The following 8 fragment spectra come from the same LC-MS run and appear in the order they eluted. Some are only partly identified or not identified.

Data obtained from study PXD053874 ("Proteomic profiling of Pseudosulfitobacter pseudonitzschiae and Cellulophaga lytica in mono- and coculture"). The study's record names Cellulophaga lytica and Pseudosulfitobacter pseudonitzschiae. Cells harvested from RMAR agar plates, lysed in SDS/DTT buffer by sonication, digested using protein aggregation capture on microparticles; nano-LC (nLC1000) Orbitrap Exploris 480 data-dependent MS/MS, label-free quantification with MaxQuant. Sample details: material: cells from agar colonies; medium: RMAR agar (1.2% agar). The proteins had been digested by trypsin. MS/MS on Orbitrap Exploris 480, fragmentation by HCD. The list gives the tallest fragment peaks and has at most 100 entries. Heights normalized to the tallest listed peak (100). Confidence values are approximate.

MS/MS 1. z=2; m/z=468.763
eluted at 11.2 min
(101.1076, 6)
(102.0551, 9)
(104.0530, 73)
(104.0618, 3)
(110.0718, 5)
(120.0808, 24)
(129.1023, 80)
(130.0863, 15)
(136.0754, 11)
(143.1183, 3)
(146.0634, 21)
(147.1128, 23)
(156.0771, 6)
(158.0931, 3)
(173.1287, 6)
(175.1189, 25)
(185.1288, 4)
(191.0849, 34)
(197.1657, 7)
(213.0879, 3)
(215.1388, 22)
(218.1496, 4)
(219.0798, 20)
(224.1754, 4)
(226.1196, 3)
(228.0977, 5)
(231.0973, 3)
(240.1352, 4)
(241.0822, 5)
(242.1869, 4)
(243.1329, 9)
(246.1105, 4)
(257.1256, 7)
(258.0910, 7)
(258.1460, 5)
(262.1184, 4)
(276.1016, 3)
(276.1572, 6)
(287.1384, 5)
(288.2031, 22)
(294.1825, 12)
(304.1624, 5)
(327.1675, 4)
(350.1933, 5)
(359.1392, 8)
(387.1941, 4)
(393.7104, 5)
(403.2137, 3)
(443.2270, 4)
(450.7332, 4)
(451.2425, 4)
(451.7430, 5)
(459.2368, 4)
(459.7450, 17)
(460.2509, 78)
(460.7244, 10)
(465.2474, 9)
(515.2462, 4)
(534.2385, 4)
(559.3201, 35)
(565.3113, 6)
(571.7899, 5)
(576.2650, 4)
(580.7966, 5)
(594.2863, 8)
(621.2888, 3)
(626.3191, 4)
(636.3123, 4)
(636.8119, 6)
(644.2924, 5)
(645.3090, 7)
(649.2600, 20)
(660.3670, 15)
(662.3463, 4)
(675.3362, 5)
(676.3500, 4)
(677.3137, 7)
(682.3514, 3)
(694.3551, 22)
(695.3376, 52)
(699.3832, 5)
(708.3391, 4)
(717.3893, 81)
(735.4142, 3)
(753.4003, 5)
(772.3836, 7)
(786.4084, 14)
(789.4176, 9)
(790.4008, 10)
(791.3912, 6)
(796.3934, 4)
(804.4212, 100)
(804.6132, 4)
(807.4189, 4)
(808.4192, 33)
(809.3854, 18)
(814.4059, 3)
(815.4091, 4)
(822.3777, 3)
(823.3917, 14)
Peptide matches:
1. KGAEEKFK, probability 0.60
Precursor neutral mass: 935.511 Da
Matched peaks: y1 = 147.1128; y2 = 294.1825; y7 = 808.4192; b5 = 515.2462; y1-18 = 129.1023; y1-17 = 130.0863; y5-18 = 662.3463; y7-17 = 791.3912; b3-17 = 240.1352; b6-17 = 626.3191; b7-17^2 = 387.1941; a1 = 101.1076; parent-17^2 = 460.2509; imm(E) = 102.0551; imm(F) = 120.0808
Likely co-fragmented peptide: MSGTVGVER [z=2] - y1 = 175.1189; b2 = 219.0798; b3 = 276.1016; y2 = 304.1624; y5 = 559.3201; y6 = 660.3670; y7 = 717.3893; y8 = 804.4212

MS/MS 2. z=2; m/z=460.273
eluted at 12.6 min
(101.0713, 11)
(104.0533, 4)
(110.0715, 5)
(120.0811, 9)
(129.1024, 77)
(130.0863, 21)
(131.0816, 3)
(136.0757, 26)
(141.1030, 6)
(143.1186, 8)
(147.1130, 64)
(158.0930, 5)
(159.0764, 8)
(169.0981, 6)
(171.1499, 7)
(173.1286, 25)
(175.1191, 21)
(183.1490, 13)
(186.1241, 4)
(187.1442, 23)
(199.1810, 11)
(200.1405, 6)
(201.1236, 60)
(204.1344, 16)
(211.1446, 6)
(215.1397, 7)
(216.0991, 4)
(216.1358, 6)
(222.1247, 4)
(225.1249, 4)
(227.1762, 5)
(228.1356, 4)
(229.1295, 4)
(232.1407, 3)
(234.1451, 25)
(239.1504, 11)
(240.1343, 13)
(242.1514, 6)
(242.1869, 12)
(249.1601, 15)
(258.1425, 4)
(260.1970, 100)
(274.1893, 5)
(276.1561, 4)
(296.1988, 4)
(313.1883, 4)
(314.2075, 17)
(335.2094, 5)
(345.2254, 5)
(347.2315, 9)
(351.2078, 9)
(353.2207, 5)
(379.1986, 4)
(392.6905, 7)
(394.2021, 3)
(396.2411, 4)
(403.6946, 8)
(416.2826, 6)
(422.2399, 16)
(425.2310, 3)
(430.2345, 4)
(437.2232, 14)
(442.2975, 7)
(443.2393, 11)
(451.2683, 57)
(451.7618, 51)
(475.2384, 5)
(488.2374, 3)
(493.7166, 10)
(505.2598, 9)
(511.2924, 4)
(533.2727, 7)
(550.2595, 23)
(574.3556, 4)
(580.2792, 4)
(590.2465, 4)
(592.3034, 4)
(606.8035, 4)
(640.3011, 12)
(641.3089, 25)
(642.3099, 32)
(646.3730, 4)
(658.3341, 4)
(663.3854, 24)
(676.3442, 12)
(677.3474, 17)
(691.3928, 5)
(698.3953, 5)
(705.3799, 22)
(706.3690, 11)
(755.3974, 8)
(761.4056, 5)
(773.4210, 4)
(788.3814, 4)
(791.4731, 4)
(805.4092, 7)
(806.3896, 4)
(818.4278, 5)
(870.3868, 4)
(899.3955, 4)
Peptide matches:
1. QKLQAFGK, probability 0.90
Calculated monoisotopic mass: 918.5287 Da
Precursor neutral mass: 918.531 Da
Matched peaks: y1 = 147.1130; y2 = 204.1344; y3 = 351.2078; y4 = 422.2399; y6 = 663.3854; y7 = 791.4731; y7^2 = 396.2411; b7 = 773.4210; y1-18 = 129.1024; y1-17 = 130.0863; y2-18 = 186.1241; y5-17 = 533.2727; b2-18 = 239.1504; b2-17 = 240.1343; b3-17 = 353.2207; b6-18 = 698.3953; a1 = 101.0713; parent-18^2 = 451.2683; parent-17^2 = 451.7618; internal LQA = 313.1883; imm(F) = 120.0811

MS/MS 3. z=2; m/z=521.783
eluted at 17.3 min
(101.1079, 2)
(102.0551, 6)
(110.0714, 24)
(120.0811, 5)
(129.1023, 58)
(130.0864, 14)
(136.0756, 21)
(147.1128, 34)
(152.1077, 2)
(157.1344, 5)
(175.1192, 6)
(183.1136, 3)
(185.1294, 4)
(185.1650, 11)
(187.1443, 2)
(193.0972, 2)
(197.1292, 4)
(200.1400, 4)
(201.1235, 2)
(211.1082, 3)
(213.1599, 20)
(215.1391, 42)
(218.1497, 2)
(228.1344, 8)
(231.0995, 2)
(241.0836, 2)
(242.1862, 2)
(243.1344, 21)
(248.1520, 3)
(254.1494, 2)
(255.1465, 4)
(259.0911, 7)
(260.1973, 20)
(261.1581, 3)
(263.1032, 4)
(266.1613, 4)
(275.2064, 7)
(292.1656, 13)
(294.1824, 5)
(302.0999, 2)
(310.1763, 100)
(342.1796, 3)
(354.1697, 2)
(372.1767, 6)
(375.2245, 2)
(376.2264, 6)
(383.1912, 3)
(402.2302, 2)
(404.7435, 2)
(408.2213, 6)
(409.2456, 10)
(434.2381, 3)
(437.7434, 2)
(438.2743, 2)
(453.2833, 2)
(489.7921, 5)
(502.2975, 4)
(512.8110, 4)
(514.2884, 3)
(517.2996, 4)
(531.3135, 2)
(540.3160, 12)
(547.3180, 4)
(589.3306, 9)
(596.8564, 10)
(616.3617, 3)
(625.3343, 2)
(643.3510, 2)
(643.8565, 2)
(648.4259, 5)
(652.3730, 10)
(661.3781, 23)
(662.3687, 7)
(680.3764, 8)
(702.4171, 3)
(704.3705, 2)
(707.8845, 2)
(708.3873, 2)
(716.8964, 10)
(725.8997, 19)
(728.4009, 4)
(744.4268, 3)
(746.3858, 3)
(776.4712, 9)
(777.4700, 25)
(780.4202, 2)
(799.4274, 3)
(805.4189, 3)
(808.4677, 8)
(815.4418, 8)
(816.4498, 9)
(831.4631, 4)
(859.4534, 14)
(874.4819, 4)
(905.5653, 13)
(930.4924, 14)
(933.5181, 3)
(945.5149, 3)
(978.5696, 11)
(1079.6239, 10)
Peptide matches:
1. LNYYTQLK, probability 0.50
Precursor neutral mass: 1041.551 Da
Matched peaks: y1 = 147.1128; y2 = 260.1973; y5 = 652.3730; y6 = 815.4418; y6^2 = 408.2213; b2 = 228.1344; y1-18 = 129.1023; y1-17 = 130.0864; y2-18 = 242.1862; b2-17 = 211.1082; a2 = 200.1400; imm(K) = 101.1079; imm(Y) = 136.0756; y6+i = 816.4498

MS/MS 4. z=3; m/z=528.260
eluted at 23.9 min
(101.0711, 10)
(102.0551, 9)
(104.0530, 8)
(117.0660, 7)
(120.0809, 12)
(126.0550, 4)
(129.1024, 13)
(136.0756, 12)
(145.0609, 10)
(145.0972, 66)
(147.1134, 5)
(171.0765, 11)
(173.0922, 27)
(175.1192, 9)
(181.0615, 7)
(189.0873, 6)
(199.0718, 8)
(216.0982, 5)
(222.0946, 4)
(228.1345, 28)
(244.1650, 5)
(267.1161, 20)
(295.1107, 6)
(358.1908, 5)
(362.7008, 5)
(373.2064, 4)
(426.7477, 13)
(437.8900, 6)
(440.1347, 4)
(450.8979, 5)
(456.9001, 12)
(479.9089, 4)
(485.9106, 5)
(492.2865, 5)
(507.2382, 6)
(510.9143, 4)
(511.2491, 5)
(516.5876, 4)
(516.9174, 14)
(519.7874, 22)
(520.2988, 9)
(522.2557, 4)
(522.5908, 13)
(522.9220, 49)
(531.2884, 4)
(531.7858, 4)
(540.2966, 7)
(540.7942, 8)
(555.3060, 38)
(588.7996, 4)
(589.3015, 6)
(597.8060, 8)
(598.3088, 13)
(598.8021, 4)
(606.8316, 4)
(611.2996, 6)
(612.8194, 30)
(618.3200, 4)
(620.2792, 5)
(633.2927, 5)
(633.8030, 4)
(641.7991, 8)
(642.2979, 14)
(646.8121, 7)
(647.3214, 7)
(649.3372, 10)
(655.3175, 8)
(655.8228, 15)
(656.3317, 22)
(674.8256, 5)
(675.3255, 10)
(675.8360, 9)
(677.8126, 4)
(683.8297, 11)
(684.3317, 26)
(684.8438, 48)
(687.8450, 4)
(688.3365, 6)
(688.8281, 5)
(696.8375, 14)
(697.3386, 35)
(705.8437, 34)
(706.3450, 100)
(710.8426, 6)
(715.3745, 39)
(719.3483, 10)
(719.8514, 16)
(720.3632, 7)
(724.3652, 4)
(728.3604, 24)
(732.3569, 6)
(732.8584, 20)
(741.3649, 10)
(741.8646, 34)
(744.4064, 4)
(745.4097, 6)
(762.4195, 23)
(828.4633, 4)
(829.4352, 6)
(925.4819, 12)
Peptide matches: none found
Precursor neutral mass: 1581.758 Da

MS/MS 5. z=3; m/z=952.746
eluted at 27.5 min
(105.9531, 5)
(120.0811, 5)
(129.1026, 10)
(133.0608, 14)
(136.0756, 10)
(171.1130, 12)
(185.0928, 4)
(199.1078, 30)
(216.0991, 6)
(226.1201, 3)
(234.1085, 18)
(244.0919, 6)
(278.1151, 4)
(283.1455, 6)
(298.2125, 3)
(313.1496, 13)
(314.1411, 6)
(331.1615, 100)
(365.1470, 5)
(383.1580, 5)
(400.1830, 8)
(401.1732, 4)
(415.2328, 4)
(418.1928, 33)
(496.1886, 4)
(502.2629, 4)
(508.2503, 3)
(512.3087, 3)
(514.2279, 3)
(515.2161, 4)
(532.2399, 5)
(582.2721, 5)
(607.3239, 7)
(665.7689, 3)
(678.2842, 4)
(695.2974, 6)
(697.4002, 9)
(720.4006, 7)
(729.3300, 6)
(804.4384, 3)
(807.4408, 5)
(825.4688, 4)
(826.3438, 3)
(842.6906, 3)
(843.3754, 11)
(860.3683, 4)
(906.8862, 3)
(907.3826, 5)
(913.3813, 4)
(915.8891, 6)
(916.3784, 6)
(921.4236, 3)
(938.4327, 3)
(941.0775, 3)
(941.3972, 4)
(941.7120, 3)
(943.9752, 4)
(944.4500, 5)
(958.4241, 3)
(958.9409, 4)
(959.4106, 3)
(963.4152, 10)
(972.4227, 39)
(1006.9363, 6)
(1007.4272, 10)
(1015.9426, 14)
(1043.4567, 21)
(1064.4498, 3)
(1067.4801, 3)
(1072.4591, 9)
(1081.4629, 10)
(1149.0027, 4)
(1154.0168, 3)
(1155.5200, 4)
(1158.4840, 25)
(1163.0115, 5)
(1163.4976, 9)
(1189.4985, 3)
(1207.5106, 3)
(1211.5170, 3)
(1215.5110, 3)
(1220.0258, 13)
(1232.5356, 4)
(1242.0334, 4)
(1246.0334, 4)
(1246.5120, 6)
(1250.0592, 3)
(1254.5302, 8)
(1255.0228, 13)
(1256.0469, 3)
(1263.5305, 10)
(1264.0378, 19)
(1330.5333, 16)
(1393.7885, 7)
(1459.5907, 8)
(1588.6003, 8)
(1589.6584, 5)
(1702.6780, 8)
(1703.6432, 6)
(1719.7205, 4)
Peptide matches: not identified
Precursor neutral mass: 2855.216 Da

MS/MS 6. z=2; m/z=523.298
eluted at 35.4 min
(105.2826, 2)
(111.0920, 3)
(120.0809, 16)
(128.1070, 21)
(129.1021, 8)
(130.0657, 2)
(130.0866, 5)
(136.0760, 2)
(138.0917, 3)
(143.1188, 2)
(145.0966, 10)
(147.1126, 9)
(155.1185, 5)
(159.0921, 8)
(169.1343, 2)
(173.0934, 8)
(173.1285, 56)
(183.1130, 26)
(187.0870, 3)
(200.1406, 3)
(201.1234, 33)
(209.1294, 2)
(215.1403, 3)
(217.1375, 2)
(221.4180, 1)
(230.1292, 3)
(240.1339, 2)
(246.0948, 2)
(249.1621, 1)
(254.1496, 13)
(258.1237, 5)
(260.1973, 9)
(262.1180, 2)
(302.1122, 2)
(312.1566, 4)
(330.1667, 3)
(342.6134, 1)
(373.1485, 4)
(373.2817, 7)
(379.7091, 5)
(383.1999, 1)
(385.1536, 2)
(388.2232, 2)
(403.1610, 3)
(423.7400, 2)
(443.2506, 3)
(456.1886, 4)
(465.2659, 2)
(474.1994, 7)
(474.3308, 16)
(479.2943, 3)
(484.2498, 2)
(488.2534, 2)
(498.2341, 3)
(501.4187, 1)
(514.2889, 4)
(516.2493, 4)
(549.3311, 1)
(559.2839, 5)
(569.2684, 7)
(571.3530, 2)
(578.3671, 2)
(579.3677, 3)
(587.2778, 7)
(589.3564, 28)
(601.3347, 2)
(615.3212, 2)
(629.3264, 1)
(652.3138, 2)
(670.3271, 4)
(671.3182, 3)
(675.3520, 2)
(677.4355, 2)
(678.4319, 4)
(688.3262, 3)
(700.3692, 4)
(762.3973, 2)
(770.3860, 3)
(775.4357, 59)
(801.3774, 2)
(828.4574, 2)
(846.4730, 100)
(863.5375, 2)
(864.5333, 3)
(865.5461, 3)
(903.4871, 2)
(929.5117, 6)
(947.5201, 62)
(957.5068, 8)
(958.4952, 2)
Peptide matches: no reliable match
Precursor neutral mass: 1044.581 Da

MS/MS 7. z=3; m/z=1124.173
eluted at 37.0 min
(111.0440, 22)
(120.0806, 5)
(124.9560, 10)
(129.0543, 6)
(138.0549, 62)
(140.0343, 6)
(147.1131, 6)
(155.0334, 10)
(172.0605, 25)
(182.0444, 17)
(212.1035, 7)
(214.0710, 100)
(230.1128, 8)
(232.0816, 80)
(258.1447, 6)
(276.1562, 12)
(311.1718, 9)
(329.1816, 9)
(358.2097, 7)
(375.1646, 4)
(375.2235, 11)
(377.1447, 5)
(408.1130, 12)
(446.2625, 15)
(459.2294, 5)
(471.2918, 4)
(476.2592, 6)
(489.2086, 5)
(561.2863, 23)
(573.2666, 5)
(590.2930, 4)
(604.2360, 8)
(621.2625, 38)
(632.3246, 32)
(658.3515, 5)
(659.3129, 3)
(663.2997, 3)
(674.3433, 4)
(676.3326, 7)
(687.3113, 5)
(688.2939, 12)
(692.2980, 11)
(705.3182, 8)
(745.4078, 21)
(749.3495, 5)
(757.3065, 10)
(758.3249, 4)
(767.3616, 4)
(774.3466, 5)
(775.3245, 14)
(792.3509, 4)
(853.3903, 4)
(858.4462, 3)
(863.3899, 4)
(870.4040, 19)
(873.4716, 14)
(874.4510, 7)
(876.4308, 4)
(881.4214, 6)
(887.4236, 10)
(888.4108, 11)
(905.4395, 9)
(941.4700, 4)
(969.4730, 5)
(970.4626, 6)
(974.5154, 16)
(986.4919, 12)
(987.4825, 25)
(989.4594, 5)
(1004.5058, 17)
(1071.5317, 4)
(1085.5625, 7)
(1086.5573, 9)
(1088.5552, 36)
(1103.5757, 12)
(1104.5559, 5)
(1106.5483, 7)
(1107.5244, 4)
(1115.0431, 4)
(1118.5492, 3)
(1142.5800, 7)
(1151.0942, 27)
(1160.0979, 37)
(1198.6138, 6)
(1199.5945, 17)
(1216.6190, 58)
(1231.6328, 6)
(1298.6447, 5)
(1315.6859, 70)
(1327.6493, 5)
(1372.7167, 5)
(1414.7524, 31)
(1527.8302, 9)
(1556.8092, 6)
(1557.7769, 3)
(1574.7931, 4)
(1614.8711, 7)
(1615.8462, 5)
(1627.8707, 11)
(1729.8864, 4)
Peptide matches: no confident match
Precursor neutral mass: 3369.497 Da

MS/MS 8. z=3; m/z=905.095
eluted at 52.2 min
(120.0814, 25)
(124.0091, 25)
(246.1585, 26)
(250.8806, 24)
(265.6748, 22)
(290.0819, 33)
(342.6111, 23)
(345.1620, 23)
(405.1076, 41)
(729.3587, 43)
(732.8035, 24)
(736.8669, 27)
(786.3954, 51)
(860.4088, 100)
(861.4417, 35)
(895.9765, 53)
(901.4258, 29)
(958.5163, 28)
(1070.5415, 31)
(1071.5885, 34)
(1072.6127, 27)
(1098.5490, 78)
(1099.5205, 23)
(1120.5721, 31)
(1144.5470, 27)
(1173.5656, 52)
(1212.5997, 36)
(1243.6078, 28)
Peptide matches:
1. DC[+71.0371]DLGGYNSDRFDIPLLAEEMLR, probability 0.60
Precursor neutral mass: 2712.263 Da
Matched peaks: y7 = 861.4417; y9 = 1071.5885; y19^2 = 1098.5490; y21^2 = 1212.5997; b2 = 290.0819; b3 = 405.1076; imm(F) = 120.0814
Likely co-fragmented peptide: NMVTGAAQMDGAILVVAATDGPMPQTR [z=3] - b3 = 345.1620; y7 = 786.3954; y8 = 901.4258; y11 = 1144.5470; y12 = 1243.6078